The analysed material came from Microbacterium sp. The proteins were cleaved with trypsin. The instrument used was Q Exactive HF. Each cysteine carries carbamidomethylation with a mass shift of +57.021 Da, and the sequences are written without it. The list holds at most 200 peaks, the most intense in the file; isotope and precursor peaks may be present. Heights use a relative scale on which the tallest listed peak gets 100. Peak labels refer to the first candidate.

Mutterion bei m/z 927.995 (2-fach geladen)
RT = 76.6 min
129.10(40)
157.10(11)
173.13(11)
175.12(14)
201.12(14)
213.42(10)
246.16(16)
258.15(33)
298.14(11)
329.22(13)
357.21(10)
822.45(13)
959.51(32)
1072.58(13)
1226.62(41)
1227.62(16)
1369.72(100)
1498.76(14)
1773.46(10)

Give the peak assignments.
1369.72 y12, 129.10 int GV-CO, 258.15 b3, 959.51 y8, 1498.76 y13, 175.12 y1, 201.12 b2, 1072.58 y9, 329.22 a4, 822.45 y7, 157.10 int GV, 173.13 a2, 298.14 int PEA, 357.21 b4

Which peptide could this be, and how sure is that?
SLGVEPEAIHTALQSFR (probable, 90%)